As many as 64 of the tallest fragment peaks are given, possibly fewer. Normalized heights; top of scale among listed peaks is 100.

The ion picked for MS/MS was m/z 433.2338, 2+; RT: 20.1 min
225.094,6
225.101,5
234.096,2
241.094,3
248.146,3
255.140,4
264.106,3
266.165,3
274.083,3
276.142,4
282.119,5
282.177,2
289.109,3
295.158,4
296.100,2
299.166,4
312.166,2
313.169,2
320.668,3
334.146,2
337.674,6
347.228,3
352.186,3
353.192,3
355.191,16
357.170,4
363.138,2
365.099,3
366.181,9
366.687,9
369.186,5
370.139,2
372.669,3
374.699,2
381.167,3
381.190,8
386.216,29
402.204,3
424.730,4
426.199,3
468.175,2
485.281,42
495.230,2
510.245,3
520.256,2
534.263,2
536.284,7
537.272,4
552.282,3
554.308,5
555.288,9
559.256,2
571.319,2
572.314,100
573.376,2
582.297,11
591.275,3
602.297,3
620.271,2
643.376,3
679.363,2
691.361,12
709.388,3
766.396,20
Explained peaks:
a3+	266.165
b3-H2O+	276.142
int(GHS)	282.119
y3-NH3+	312.166
a4+	353.192
y7++	355.191
y4-NH3+	369.186
y8-H2O++	374.699
b4+	381.190
y4+	386.216
p-NH3++	424.730
y5+	485.281
b6+	537.272
y6-H2O+	554.308
y6-NH3+	555.288
y6+	572.314
b8+	691.361
y7+	709.388
y8+	766.396
Interpretation: VGHSVGGPR [99%]
Mods: none
Chemical formula: C36H60N14O11
Calculated monoisotopic mass: 864.4566 Da
Mass error: -4.1 ppm
Intensity explained: 64%
Bond coverage: 7 of 8
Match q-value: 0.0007
Observed mass: 864.453 Da
Residues whose order the peaks leave open: G7-P8

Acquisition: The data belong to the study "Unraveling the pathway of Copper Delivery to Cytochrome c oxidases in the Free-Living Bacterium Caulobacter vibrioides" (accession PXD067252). The origin of the sample is Caulobacter vibrioides NA1000. The sample: strain: NA1000; material: whole cells. Digestion enzyme: trypsin. The data come from timsTOF Pro.